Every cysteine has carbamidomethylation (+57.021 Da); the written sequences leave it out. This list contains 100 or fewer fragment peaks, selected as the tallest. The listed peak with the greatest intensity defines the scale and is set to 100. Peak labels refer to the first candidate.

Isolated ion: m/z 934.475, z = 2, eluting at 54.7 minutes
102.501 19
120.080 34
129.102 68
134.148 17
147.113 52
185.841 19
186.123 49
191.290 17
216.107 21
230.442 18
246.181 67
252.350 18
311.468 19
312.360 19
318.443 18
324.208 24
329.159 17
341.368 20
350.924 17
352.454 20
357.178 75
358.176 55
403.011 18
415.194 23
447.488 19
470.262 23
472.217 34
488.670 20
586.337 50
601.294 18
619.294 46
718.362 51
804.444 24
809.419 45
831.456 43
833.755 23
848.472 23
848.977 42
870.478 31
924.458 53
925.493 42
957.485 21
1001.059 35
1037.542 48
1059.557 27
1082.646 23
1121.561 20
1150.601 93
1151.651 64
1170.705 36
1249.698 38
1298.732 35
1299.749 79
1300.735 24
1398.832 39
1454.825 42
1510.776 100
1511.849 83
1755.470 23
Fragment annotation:
147.113  y1
246.181  y2
809.419  y7
1150.601  y10
1510.776  y14
358.176  b4
415.194  b5
472.217  b6
619.294  b7
718.362  b8
1059.557  b11
129.102  y1-H2O
120.080  Imm-F
ID: GN[Deamidated]GKGGFVLLDGETFEVK [0.90]
Modifications: deamidation on N2
Elemental formula: C84H130N20O28
Calculated monoisotopic mass: 1866.9363 Da
Intensity explained: 32%
Protein's organism: Homo sapiens

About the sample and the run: The biological source of the sample is Homo sapiens. Digestion of the proteins employed trypsin. Fragmented by HCD.